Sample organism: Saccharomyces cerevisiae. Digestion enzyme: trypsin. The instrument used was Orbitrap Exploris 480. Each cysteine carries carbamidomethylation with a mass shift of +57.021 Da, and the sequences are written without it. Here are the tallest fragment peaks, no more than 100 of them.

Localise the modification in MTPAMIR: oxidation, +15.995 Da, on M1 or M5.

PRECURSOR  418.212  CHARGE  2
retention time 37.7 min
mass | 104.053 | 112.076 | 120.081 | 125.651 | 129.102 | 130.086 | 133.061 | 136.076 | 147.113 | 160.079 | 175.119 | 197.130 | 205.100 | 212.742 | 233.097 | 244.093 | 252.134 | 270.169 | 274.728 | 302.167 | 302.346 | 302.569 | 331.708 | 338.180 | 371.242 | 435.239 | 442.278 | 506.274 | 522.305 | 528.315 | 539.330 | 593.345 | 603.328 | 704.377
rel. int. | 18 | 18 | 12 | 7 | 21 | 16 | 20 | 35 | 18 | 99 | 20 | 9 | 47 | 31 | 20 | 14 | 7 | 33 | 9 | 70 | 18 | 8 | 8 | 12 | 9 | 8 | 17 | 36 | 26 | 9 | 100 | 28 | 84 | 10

Result: site M5, MTPAM[Oxidation]IR. The modification must be on M5, not on M1, to fit y5++ at 302.167, y4+ at 506.274 and y5+ at 603.328.

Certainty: very high
Fragment matches:
m/z 104.053: imm M
m/z 175.119: y1+
m/z 205.100: a2+
m/z 233.097: b2+
m/z 270.169: y5-CH4SO++
m/z 302.167: y5++
m/z 371.242: y3-CH4SO+
m/z 435.239: y3+
m/z 442.278: y4-CH4SO+
m/z 506.274: y4+
m/z 539.330: y5-CH4SO+
m/z 603.328: y5+
m/z 704.377: y6+